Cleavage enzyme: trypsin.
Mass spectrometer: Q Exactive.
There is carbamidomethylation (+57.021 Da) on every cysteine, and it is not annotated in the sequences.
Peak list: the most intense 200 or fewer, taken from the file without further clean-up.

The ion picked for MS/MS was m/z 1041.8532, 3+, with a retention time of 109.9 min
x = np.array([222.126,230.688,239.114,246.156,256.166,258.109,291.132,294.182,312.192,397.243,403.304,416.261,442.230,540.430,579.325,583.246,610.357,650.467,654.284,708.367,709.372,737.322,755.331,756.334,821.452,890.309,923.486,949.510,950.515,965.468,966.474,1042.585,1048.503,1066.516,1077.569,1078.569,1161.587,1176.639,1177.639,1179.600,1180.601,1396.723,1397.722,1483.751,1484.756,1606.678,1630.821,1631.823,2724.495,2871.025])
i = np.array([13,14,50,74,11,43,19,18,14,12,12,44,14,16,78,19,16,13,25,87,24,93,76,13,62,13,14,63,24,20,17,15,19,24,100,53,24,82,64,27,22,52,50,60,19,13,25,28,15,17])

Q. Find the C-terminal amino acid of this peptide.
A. Residue: arginine (R).

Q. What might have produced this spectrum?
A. THTQDATPITLGQEFSGYVQQIEYGIAR
Chance of being right: 0.99
Competing matches: none

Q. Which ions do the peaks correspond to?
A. y2 = 246.16, y4 = 416.26, y5 = 579.33, y6 = 708.37, y7 = 821.45, y8 = 949.51, y9 = 1077.57, y10 = 1176.64, y12 = 1396.72, y13 = 1483.75, y14 = 1630.82, b2 = 239.11, b5 = 583.25, b6 = 654.28, b7 = 755.33, b9 = 965.47, b10 = 1066.52, b11 = 1179.60, b7-H2O = 737.32, b10-H2O = 1048.50, b11-H2O = 1161.59, int(QE) = 258.11, int(TPI-H2O) = 294.18, int(TPI) = 312.19, int(PITLGQ) = 610.36, y6 isotope = 709.37, b7 isotope = 756.33, y8 isotope = 950.52, b9 isotope = 966.47, y9 isotope = 1078.57, y10 isotope = 1177.64, b11 isotope = 1180.60, y12 isotope = 1397.72, y13 isotope = 1484.76, y14 isotope = 1631.82

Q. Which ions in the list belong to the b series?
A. b2, b5, b6, b7, b9, b10 and b11.

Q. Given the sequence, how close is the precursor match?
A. +2.2 ppm, based on a calculated m/z of 1041.8509.